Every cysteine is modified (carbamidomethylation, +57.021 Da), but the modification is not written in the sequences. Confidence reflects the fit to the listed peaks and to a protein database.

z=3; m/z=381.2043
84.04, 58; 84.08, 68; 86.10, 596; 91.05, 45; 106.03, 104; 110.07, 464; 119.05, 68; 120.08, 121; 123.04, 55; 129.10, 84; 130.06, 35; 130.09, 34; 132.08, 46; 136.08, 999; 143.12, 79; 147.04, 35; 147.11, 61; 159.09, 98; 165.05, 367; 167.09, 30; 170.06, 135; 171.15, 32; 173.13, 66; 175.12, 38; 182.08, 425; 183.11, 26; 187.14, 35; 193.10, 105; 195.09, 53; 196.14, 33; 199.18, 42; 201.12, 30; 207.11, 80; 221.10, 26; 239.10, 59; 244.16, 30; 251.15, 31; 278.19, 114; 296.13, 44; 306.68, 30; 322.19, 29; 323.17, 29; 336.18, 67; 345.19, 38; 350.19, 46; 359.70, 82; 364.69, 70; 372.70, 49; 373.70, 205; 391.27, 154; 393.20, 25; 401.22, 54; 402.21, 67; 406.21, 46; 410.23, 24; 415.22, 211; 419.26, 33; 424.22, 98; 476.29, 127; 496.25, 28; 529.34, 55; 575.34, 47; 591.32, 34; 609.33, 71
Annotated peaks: 182.08 [y1 +Y], 296.13 [b3 +TGH], 496.25 [b5 +SL], 609.33 [b6 +L], 373.70 [b7 2+ +H], 424.22 [b8 2+ +T], 591.32 [b6-H2O], 364.69 [b7-H2O 2+], 415.22 [b8-H2O 2+], 167.09 [GH-CO internal], 173.13 [SL-CO internal], 183.11 [SL-H2O internal], 195.09 [GH internal], 201.12 [SL internal], 251.15 [LH internal], 86.10 [immonium L/I], 110.07 [immonium H], 136.08 [immonium Y]
ID: TGHSLLHTLY (0.98)
Error: -1.5 ppm; Backbone bonds with an ion: 6 of 9; Peptide ends: one end was not made by the enzyme

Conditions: The sample: genotype: wild type; material: liver. Proteins were cut into peptides with trypsin. Ions fragmented via HCD.